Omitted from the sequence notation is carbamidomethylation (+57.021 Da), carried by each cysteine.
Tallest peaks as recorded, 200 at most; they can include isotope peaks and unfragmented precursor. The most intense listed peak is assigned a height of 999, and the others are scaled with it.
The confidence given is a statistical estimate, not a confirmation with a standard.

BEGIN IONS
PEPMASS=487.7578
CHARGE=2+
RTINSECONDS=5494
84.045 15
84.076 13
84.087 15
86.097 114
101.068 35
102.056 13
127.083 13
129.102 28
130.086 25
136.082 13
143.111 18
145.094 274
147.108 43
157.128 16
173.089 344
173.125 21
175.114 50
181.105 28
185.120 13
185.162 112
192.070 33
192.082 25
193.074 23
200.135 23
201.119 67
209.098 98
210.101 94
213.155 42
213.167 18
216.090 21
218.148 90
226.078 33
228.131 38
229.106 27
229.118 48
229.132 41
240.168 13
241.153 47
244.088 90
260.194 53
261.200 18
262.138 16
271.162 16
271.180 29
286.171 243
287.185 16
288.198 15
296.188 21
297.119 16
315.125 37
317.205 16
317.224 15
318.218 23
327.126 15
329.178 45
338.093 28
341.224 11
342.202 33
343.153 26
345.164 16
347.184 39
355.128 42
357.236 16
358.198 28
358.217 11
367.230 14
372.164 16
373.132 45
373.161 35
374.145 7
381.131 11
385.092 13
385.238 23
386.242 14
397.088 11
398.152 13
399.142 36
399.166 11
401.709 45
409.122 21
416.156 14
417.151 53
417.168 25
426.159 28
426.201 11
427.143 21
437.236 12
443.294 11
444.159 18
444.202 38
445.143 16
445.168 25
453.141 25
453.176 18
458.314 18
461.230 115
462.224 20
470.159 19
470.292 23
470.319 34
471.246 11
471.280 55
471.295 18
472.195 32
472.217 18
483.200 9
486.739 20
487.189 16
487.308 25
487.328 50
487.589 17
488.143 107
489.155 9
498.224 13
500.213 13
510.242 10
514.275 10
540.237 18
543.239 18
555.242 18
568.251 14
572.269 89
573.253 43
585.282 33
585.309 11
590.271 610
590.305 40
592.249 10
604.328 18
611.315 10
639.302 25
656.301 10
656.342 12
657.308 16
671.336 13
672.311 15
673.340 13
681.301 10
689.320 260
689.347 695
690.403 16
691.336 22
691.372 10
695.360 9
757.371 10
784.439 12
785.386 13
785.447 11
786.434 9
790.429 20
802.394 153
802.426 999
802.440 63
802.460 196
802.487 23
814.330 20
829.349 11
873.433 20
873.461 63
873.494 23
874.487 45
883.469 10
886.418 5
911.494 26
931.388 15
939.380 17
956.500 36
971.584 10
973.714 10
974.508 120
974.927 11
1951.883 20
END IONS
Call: TALVENEAK (very strong)
Mods: none; Calculated monoisotopic mass: 973.5080 Da; Matched intensity: 54%; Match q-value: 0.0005; Protein: Putative peptidyl-prolyl cis-trans isomerase HP_0175 (HP_0175, P56112); Location: 88-96; Taxon: Helicobacter pylori; Observed mass: 973.501 Da; Stretches of unproven order: none
Fragment matches:
86.097 L/I immonium
129.102 y1-H2O
130.086 y1-NH3
145.094 a2
147.108 y1
173.089 b2
201.119 y2-NH3
218.148 y2
229.118 VE internal
286.171 b3
297.119 NEA-H2O internal
315.125 NEA internal
329.178 y3-H2O
342.202 LVE internal
347.184 y3
367.230 b4-H2O
373.132 ENE internal
385.238 b4
401.709 y7(2+)
437.236 y8(2+)
444.202 y4-NH3
461.230 y4
514.275 b5
572.269 y5-H2O
573.253 y5-NH3
590.271 y5
671.336 y6-H2O
672.311 y6-NH3
689.347 y6
757.371 b7
785.386 y7-NH3
802.426 y7
873.461 y8
974.508 precursor

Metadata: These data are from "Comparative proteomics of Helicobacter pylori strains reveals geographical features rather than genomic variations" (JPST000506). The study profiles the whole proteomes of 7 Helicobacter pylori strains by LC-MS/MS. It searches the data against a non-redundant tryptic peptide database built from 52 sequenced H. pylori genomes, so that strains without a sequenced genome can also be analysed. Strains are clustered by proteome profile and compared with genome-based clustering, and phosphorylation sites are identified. The sample: organism: Helicobacter pylori. Enzyme used for proteolysis: trypsin.